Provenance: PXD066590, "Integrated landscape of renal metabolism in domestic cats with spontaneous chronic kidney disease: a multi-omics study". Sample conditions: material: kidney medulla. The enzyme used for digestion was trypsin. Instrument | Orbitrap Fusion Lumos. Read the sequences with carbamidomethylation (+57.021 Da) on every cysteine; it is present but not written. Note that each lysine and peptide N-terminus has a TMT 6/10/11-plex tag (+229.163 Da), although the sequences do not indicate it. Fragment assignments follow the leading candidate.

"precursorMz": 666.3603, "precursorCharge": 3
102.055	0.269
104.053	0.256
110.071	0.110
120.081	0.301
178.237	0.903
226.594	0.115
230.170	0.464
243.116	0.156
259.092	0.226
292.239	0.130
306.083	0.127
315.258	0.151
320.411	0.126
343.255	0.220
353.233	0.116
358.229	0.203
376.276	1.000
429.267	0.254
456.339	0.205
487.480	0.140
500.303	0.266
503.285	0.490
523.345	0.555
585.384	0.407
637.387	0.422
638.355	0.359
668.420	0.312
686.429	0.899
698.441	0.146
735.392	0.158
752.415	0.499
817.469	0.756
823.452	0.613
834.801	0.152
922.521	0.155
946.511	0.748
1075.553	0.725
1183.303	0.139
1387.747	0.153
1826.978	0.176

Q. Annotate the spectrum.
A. y1 = 376.276, b4 = 686.429, b5 = 817.469, b6 = 946.511, b7 = 1075.553, y5 = 823.452, y2 = 523.345, y4 = 752.415, intact tag = 230.170, y3 = 637.387, b3 = 585.384, b4-H2O = 668.420, F immonium = 120.081, E immonium = 102.055, M immonium = 104.053, internal EE = 259.092, b1 = 343.255, b2 = 456.339, y4-NH3 = 735.392, y6 = 922.521, a1 = 315.258

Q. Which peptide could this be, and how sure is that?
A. IIETMEEVADNFK
Certainty: confident, 99%

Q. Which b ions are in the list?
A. b1, b2, b3, b4, b5, b6 and b7.

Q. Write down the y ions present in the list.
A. y1, y2, y3, y4, y5 and y6.